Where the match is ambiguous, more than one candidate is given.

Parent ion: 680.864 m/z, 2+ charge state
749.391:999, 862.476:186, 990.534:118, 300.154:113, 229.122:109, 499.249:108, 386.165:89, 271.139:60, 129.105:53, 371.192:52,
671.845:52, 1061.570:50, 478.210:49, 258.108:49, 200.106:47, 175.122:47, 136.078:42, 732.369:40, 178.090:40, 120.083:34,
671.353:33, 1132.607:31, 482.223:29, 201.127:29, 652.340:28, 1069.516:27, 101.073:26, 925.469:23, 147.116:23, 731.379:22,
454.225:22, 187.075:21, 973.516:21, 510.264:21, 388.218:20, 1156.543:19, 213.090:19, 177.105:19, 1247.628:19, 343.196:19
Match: IDAAQIPAASTFR
Assignment confidence: very high
Modified residues: none
Formula: C60H97N17O19
Bond coverage: 8 of 12
Precursor neutral mass: 1359.713 Da
Fragment annotation: 258.108 int(DAA) | 271.139 int(AAQ) | 300.154 b3 | 343.196 a4 | 371.192 b4 | 386.165 int(DAAQ) | 482.223 b5-17 | 499.249 b5 | 510.264 y4 | 652.340 y6 | 731.379 y7-18 | 732.369 y7-17 | 749.391 y7 | 862.476 y8 | 973.516 y9-17 | 990.534 y9 | 1061.570 y10 | 1132.607 y11 | 1247.628 y12

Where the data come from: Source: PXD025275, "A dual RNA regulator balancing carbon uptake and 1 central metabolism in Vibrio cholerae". The sample was sourced from Vibrio cholerae O1 biovar El Tor str. N16961. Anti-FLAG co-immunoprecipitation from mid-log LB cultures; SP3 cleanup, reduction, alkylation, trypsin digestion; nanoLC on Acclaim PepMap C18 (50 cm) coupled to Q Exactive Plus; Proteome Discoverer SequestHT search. Experimental condition: material: cell lysate immunoprecipitate; genotype: wild type with SPA-tagged vcdP over-expression plasmid; treatment: anti-FLAG pull-down; medium: LB; time: mid-log phase. The proteins were cleaved with trypsin. Fragmentation by HCD; spectra measured on Q Exactive Plus.